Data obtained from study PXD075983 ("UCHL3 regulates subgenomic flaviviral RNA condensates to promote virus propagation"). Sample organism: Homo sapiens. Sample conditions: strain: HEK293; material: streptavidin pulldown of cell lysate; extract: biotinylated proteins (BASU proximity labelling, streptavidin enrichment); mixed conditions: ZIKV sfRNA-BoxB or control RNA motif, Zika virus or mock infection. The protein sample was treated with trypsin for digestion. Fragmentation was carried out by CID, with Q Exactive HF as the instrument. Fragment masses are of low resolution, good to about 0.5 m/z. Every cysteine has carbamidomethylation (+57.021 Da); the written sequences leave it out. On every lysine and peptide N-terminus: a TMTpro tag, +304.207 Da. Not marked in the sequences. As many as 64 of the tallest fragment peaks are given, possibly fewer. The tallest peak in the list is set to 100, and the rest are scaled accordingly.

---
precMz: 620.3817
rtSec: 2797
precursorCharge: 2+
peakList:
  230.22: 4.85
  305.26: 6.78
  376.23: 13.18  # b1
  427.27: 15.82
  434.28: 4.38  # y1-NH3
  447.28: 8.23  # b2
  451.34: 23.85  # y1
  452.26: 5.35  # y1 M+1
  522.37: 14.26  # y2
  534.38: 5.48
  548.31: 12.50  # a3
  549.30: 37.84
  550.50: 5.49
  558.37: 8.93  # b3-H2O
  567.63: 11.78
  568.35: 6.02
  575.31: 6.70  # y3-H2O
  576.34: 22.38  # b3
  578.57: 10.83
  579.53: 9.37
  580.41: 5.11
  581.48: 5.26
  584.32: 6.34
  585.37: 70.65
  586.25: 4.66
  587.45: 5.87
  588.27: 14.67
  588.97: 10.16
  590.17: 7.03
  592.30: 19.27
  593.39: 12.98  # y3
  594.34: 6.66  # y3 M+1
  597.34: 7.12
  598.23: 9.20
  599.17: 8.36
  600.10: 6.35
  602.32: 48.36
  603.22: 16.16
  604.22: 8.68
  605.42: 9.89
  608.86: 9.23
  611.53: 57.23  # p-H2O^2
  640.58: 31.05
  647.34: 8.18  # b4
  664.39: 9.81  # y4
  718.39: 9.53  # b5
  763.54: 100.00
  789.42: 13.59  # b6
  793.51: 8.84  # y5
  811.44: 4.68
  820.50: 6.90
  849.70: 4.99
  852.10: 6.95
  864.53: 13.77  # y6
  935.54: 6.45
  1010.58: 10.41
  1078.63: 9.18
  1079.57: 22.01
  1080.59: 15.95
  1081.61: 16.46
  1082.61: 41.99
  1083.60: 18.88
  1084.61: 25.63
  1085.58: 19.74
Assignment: AAEAAAK
Assignment confidence: 0.99
Molecular formula: C42[13C]14H96N10[15N]4O16 | Bond coverage: 6 of 6 | Neutral mass: 1238.749 Da | Order taken from the database: none